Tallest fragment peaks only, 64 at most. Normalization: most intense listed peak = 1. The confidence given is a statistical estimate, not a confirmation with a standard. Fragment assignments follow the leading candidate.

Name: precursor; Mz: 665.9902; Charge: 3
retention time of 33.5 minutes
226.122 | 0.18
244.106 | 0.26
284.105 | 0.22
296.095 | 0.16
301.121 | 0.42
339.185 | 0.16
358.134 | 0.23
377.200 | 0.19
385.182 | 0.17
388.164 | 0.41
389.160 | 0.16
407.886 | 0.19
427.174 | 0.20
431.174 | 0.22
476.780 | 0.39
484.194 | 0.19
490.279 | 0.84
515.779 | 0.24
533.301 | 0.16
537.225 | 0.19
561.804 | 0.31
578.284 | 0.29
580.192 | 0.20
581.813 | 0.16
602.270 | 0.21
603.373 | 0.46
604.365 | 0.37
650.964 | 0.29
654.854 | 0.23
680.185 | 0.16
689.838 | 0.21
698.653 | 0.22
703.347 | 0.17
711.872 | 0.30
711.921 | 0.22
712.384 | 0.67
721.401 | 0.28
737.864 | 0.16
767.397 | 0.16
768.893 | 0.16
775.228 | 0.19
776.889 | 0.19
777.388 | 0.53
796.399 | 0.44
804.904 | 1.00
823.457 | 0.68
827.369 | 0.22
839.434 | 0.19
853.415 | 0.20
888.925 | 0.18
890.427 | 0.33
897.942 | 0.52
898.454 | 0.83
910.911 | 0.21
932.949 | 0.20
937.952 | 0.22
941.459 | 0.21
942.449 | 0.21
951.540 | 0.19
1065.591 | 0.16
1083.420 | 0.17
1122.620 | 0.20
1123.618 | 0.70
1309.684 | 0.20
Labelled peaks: 377.200 = y3; 388.164 = b3; 427.174 = b4-18; 490.279 = y4; 533.301 = y9^2+; 561.804 = y10^2+; 603.373 = y5; 654.854 = y11^2+; 703.347 = y12-17^2+; 711.872 = y12^2+; 767.397 = y13-18^2+; 796.399 = y14-17^2+; 804.904 = y14^2+; 823.457 = y7; 888.925 = y15-18^2+; 897.942 = y15^2+; 932.949 = y16-17^2+; 941.459 = y16^2+; 951.540 = y8; 1065.591 = y9; 1122.620 = y10
Candidate: NSWGENWGNKGYILMAR (99%)
Modifications: none
Formula: C89H130N26O25S
Explained intensity: 39%
Bonds covered: 12 of 16
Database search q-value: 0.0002
Taxon: Ovis aries
Precursor neutral mass: 1994.949 Da

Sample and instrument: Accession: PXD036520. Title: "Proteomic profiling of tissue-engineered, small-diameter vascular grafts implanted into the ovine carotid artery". This sample is of Ovis aries origin. Proteolysis was carried out with trypsin. Source instrument: timsTOF Pro.